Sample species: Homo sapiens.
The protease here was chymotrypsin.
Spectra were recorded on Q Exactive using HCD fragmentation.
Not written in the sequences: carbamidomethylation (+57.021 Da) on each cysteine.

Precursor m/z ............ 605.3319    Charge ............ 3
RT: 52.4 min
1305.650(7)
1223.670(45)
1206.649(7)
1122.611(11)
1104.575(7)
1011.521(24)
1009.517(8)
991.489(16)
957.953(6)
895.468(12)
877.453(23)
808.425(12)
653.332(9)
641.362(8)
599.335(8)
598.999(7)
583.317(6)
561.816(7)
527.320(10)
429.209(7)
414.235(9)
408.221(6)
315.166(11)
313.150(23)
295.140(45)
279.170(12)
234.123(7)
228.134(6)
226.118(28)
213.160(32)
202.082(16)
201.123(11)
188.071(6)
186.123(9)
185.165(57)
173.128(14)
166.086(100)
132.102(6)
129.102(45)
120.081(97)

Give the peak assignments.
[(166.086, "y1 +F"), (279.170, "y2 +L"), (213.160, "b2 +LV"), (414.235, "b4 +SN"), (527.320, "b5 +L"), (641.362, "b6 +N"), (561.816, "b10^2+"), (1223.670, "b11 +T"), (1206.649, "b11-17"), (185.165, "a2"), (173.128, "internal-VT-28"), (201.123, "internal-VT"), (202.082, "internal-SN"), (226.118, "internal-PQ"), (228.134, "internal-NL"), (295.140, "internal-PQS-18"), (313.150, "internal-PQS"), (315.166, "internal-SNL"), (429.209, "internal-SNLN"), (583.317, "internal-PERVT"), (120.081, "Imm-F")]

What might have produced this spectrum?
LVSNLNPERVTPQSLF
Match confidence: 99%

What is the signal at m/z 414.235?
m/z: 414.235 | Ion: b4 | Description: the first 4 residues (LVSN), charge 1+

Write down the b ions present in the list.
b2, b4, b5, b6, b10 and b11.